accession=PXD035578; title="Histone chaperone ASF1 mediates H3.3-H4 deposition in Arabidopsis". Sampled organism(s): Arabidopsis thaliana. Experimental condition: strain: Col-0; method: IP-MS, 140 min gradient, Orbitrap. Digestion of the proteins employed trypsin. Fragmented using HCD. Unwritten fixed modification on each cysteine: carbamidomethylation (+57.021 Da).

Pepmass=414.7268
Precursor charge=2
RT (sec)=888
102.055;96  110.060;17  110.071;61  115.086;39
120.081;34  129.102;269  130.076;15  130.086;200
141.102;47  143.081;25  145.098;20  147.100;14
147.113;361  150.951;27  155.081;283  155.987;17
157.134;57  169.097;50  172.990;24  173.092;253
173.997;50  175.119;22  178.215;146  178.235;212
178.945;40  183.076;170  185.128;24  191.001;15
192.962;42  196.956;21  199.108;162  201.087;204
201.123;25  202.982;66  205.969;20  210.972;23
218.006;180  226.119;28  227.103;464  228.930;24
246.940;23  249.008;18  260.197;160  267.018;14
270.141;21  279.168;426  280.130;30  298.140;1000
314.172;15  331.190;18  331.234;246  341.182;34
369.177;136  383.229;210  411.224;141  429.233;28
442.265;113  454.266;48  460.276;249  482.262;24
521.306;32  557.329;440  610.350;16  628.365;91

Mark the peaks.
a1 at 102.055, AA-CO internal at 115.086, y1-H2O at 129.102, y1-NH3 at 130.086, AP-CO internal at 141.102, AA internal at 143.081, y1 at 147.113, AI-CO internal at 157.134, AP internal at 169.097, a2 at 173.092, b2-H2O at 183.076, AI internal at 185.128, PE-CO internal at 199.108, b2 at 201.087, PE internal at 227.103, y2 at 260.197, y5++ at 279.168, APE-H2O internal at 280.130, APE internal at 298.140, EAI internal at 314.172, y3 at 331.234, a4 at 341.182, b4 at 369.177, PEAI internal at 411.224, y4-H2O at 442.265, y4 at 460.276, y5 at 557.329, y6-H2O at 610.350, y6 at 628.365

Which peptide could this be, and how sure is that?
EAAPEAIK (secure)

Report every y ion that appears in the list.
y1, y2, y3, y4, y5 and y6.

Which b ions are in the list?
b2 and b4.